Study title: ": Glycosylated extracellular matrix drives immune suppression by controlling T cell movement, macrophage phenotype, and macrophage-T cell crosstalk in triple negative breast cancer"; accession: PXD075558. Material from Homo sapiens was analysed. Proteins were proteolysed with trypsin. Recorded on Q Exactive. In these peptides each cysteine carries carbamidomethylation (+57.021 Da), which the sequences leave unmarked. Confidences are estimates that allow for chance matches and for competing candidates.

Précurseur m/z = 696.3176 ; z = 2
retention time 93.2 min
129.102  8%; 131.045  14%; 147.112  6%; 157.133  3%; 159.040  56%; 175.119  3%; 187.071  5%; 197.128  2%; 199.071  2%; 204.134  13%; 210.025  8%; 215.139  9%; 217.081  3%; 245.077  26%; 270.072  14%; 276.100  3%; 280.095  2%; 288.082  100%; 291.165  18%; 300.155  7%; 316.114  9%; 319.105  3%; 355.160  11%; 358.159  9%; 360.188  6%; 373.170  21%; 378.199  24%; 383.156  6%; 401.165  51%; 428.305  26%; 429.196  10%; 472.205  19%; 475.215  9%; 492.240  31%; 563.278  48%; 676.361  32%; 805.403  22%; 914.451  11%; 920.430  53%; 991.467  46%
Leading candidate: (carb)-DELADEIANSSGK - good
Chemical formula: C55H90N16O26 | Share of listed intensity explained: 89% | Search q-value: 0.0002 | Precursor neutral mass: 1390.621 Da | Order taken from the database: none
Identified fragments:
  129.10 y1-18
  131.05 a1
  147.11 y1
  159.04 b1
  187.07 internal AD
  204.13 y2
  217.08 internal DE-28
  245.08 internal DE
  270.07 b2-18
  288.08 b2
  291.17 y3
  300.16 internal LAD
  316.11 internal ADE
  358.16 internal DEI
  360.19 y4-18
  373.17 a3
  378.20 y4
  383.16 b3-18
  401.17 b3
  429.20 internal ELAD
  472.21 b4
  475.22 y5-17
  492.24 y5
  563.28 y6
  676.36 y7
  805.40 y8
  920.43 y9
  991.47 y10